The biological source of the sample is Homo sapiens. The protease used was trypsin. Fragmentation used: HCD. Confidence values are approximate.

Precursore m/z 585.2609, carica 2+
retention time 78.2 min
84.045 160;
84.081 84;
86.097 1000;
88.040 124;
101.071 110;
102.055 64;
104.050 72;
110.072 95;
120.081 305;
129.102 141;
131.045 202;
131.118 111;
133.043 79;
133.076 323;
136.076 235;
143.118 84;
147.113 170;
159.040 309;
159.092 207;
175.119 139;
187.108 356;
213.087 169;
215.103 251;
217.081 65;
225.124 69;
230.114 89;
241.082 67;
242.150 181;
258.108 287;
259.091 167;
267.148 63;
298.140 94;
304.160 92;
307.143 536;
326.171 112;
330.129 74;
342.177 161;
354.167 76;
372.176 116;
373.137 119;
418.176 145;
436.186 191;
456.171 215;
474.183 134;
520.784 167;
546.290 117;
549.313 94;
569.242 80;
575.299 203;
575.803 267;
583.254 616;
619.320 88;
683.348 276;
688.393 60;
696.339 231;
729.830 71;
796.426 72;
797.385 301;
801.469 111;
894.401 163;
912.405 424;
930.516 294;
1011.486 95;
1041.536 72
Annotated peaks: 84.045 immonium E-H2O, 84.081 immonium K-NH3, 86.097 immonium L/I, 88.040 immonium D, 102.055 immonium E, 120.081 immonium F, 129.102 y1-H2O, 131.045 a1, 133.043 immonium C(cam), 147.113 y1, 159.040 b1, 187.108 internal VD-CO, 215.103 internal VD, 217.081 internal DT, 230.114 a2, 258.108 b2, 307.143 y2, 373.137 b3, 418.176 y3-H2O, 436.186 y3, 456.171 b4-H2O, 474.183 b4, 583.254 y4, 696.339 y5, 797.385 y6, 894.401 y7-H2O, 912.405 y7, 1011.486 y8
Best candidate: [Carbamyl]-DVDTIFEC[Carbamidomethyl]K
Estimated probability: 99%
Modified residues: carbamylation on the N-terminus and carbamidomethylation on C8 | Chemical formula: C49H76N12O19S | Theoretical neutral mass: 1168.5070 Da | Share of listed intensity explained: 59% | Protein's organism: Homo sapiens | Residues whose order the peaks leave open: none